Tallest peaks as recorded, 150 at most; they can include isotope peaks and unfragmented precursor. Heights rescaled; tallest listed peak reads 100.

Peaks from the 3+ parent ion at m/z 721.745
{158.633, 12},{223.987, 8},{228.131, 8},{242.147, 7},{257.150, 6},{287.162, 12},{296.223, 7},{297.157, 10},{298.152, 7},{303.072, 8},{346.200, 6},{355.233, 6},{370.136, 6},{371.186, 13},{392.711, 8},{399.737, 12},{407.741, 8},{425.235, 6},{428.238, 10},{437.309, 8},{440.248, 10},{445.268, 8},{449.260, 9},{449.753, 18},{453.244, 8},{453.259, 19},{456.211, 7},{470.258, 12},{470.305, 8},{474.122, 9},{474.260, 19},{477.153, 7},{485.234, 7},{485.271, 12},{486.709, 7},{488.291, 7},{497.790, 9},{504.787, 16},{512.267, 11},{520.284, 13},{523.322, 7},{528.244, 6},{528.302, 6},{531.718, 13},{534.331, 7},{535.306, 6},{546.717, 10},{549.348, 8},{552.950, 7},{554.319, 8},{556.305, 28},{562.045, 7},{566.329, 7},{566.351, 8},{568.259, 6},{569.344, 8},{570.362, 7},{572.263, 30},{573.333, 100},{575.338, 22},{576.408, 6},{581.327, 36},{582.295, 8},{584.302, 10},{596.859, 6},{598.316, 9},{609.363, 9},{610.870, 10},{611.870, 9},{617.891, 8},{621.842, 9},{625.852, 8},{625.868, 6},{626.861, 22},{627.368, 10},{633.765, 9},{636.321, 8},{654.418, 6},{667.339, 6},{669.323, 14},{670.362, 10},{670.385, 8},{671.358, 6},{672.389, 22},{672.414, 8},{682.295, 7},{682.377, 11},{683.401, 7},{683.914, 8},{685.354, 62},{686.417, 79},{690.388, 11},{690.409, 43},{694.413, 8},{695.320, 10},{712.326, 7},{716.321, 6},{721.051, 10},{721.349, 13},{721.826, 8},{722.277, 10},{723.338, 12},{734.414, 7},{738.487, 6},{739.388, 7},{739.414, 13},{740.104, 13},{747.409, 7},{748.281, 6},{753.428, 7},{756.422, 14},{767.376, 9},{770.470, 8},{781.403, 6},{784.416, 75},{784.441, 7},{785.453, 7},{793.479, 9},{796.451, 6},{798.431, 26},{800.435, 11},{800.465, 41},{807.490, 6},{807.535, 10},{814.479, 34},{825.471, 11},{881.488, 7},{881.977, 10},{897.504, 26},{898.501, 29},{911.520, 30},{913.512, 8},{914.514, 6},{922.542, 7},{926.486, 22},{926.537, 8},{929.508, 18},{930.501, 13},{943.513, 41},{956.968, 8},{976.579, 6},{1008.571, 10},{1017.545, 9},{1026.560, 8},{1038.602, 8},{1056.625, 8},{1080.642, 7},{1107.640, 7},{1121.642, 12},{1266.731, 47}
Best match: ISNIQEILPLLEQVVQAGAK
How sure: 0.99
Modified residues: none
Matched intensity: 25%
Bonds covered: 11 of 19
Neutral mass: 2162.213 Da
Residues whose order the peaks leave open: I1-Q5, Q16-K20
Peak labels: 474.260 (y5), 573.333 (y6), 672.414 (y7), 800.465 (y8), 929.508 (y9), 626.861 (y12(2+)), 683.401 (y13(2+)), 556.305 (b5), 685.354 (b6), 798.431 (b7), 911.520 (b8), 1008.571 (b9), 1121.642 (b10), 569.344 (y11-H2O(2+)), 297.157 (b3-H2O), 667.339 (b6-H2O), 781.403 (b7-NH3), 437.309 (int. ILPL), 470.258 (int. LEQV), 485.234 (int. NIQE), 581.327 (int. PLLEQ), 627.368 (y12(2+) isotope)

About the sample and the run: Digested with trypsin.